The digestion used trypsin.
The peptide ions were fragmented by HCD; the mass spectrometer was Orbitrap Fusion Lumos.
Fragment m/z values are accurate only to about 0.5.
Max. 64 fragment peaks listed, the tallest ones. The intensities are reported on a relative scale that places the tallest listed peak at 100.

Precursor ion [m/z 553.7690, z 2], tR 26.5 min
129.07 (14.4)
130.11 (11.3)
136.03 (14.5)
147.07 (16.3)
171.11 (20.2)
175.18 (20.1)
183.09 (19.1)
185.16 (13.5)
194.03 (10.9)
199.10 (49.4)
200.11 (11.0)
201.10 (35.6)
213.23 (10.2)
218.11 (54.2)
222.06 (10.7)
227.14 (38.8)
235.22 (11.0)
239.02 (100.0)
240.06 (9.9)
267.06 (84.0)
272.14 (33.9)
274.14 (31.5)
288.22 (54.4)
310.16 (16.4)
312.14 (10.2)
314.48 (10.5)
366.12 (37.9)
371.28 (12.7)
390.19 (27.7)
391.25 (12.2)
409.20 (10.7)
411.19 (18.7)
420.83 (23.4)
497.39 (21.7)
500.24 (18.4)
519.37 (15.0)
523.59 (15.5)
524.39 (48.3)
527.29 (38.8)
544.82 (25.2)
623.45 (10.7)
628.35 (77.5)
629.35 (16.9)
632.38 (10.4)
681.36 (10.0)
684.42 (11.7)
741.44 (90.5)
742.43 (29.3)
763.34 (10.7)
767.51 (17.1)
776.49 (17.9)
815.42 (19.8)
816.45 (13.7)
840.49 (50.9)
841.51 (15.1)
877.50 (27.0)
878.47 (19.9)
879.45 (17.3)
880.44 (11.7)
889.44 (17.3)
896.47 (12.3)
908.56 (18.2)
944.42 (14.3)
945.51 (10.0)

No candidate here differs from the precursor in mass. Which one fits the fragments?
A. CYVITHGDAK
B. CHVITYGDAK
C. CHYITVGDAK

Option A. b and y ion matches: 13 for A, 5 for B and 4 for C.

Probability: 0.99
Fragment ions:
- y1-H2O, 129.07
- Imm-Y, 136.03
- y1, 147.07
- y2-NH3, 201.10
- y2, 218.11
- a2, 239.02
- b2, 267.06
- b3, 366.12
- y7++, 371.28
- y4, 390.19
- y8++, 420.83
- y5, 527.29
- precursor-H2O++, 544.82
- y6, 628.35
- y6 13C, 629.35
- y7, 741.44
- y7 13C, 742.43
- y8, 840.49
- y8 13C, 841.51
- b8, 889.44